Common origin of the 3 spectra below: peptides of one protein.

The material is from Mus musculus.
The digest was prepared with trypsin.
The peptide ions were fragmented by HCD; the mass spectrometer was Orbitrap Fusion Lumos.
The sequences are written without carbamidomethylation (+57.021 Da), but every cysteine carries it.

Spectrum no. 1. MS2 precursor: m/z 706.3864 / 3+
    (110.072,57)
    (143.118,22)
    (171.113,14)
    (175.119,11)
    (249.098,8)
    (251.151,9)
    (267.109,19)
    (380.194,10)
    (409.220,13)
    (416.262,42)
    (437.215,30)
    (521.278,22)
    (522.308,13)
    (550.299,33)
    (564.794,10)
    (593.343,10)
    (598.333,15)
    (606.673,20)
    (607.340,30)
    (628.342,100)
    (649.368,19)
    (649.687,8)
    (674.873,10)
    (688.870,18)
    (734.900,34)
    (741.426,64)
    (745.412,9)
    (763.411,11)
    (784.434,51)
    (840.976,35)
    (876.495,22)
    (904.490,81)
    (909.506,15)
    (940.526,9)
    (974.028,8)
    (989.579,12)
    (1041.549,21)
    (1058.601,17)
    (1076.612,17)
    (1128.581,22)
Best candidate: AVEHLVGGLLSHYLPDLQR
Estimated probability: 0.99
Peak identities: 175.119 (y(1)), 416.262 (y(3)), 628.342 (y(5)), 741.426 (y(6)), 904.490 (y(7)), 1041.549 (y(8)), 521.278 (y(8)^2), 1128.581 (y(9)), 564.794 (y(9)^2), 734.900 (y(13)^2), 784.434 (y(14)^2), 840.976 (y(15)^2), 909.506 (y(16)^2), 606.673 (y(16)^3), 974.028 (y(17)^2), 649.687 (y(17)^3), 171.113 (b(2)), 437.215 (b(4)), 550.299 (b(5)), 649.368 (b(6)), 763.411 (b(8)), 876.495 (b(9)), 989.579 (b(10)), 1076.612 (b(11)), 607.340 (b(12)^2), 688.870 (b(13)^2), 745.412 (b(14)^2), 1058.601 (b(11)-18), 598.333 (b(12)-18^2), 143.118 (a(2)), 409.220 (a(4)), 522.308 (a(5)), 249.098 (internal EH-18), 251.151 (internal HL), 267.109 (internal EH), 380.194 (internal EHL), 110.072 (imm. H)

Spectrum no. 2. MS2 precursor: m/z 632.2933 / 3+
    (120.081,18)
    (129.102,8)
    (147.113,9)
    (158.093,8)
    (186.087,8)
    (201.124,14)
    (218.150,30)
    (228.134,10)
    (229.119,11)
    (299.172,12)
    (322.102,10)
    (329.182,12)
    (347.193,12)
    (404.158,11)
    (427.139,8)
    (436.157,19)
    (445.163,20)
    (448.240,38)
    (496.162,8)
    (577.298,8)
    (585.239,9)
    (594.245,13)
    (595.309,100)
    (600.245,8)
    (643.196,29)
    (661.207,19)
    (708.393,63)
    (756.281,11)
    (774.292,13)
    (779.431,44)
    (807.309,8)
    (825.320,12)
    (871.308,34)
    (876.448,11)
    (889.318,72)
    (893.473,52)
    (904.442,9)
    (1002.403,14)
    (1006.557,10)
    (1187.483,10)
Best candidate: ECHSM[Oxidation]LDINALFTEAK
Estimated probability: 0.99
Peak identities: 147.113 (y(1)), 218.150 (y(2)), 347.193 (y(3)), 448.240 (y(4)), 595.309 (y(5)), 708.393 (y(6)), 779.431 (y(7)), 893.473 (y(8)), 1006.557 (y(9)), 427.139 (b(3)), 661.207 (b(5)), 774.292 (b(6)), 889.318 (b(7)), 445.163 (b(7)^2), 1002.403 (b(8)), 1187.483 (b(10)), 594.245 (b(10)^2), 129.102 (y(1)-18), 201.124 (y(2)-17), 329.182 (y(3)-18), 577.298 (y(5)-18), 876.448 (y(8)-17), 496.162 (b(4)-18), 643.196 (b(5)-18), 322.102 (b(5)-18^2), 756.281 (b(6)-18), 825.320 (b(7)-64), 871.308 (b(7)-18), 436.157 (b(7)-18^2), 585.239 (b(10)-18^2), 158.093 (internal NA-28), 186.087 (internal NA), 228.134 (internal IN), 229.119 (internal LD), 299.172 (internal INA), 120.081 (imm. F)

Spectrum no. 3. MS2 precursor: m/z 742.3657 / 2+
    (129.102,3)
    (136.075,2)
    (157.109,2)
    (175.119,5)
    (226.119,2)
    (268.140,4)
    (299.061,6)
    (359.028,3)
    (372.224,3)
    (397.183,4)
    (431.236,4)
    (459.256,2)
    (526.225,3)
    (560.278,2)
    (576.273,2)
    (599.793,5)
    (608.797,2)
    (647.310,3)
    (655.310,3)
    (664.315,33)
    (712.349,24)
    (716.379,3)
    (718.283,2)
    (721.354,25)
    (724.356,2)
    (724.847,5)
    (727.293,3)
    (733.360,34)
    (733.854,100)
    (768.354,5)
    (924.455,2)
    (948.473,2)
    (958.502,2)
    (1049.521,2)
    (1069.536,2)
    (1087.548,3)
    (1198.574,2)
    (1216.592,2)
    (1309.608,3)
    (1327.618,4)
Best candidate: [Gln->pyro-Glu]-QREELEREQQR
Estimated probability: 0.99
Peak identities: 175.119 (y(1)), 431.236 (y(3)), 560.278 (y(4)), 716.379 (y(5)), 958.502 (y(7)), 1087.548 (y(8)), 1216.592 (y(9)), 608.797 (y(9)^2), 268.140 (b(2)), 397.183 (b(3)), 526.225 (b(4)), 768.354 (b(6)), 924.455 (b(7)), 1309.608 (b(10)), 655.310 (b(10)^2), 157.109 (y(1)-18), 1069.536 (y(8)-18), 1198.574 (y(9)-18), 599.793 (y(9)-18^2), 733.360 (precursor-18^2), 733.854 (precursor-17^2)

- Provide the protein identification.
  Biogenesis of lysosome-related organelles complex 1 subunit 6 (Bloc1s6, Q9R0C0).

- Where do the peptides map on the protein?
  AVEHLVGGLLSHYLPDLQR (48-66), ECHSMLDINALFTEAK (94-109), QREELEREQQR (144-154).

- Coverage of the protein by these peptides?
  The covered part amounts to 46 of 172 residues (27%).